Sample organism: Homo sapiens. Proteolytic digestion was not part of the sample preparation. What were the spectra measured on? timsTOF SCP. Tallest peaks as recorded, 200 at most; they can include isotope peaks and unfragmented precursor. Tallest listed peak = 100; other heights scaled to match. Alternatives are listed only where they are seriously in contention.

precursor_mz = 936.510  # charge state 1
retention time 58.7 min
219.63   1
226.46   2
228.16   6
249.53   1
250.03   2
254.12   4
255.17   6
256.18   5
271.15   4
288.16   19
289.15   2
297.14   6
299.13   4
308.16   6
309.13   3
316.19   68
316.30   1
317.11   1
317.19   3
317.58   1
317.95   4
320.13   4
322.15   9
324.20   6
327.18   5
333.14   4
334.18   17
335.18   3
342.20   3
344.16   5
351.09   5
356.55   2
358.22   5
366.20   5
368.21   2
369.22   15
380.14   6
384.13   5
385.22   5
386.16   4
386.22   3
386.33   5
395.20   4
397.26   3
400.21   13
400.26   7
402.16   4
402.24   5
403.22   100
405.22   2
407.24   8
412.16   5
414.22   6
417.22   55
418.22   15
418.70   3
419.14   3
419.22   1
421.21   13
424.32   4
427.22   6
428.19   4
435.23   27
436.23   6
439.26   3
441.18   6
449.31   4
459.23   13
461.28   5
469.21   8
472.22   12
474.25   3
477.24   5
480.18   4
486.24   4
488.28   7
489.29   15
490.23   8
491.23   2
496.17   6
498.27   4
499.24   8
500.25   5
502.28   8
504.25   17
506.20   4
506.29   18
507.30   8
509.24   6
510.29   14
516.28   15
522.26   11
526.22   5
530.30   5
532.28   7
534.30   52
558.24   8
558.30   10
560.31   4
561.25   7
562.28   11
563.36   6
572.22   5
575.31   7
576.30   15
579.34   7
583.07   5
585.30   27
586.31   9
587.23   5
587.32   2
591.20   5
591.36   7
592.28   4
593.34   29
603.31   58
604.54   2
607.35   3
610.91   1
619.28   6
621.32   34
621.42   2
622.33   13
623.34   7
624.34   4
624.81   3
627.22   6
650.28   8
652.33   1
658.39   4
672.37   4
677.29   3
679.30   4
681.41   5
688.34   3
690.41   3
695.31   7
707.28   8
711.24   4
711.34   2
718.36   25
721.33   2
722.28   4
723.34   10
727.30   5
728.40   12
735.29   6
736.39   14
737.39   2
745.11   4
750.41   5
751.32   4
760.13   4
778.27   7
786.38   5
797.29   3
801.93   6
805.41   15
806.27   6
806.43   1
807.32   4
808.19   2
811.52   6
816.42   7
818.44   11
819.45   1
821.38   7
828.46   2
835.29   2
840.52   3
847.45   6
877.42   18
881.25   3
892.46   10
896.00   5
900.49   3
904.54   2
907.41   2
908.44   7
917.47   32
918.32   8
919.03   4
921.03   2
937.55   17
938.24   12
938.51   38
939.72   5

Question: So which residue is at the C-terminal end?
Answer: The residue is leucine or isoleucine (L/I).

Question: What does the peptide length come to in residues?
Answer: Number of residues: 9.

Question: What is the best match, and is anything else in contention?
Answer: SLSFVSPSL (very high)

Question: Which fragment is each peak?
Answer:
288.16 → b3
316.19 → y3
317.19 → y3 iso1
334.18 → internal-SFV
335.18 → internal-SFV iso1
385.22 → y4-H2O
403.22 → y4
417.22 → b4-H2O
418.22 → b4-H2O iso1
419.22 → b4-H2O iso2
421.21 → internal-SFVS
435.23 → b4
436.23 → b4 iso1
502.28 → y5
506.29 → a5
507.30 → a5 iso1
516.28 → b5-H2O
534.30 → b5
593.34 → a6
603.31 → b6-H2O
621.32 → b6
622.33 → b6 iso1
623.34 → b6 iso2
624.34 → b6 iso3
718.36 → b7
736.39 → y7
737.39 → y7 iso1
805.41 → b8
806.43 → b8 iso1

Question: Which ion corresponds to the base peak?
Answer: Identity of m/z 403.22: y4 - the last 4 residues (SPSL), charge 1+.

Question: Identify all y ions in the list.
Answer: y3, y4, y5 and y7.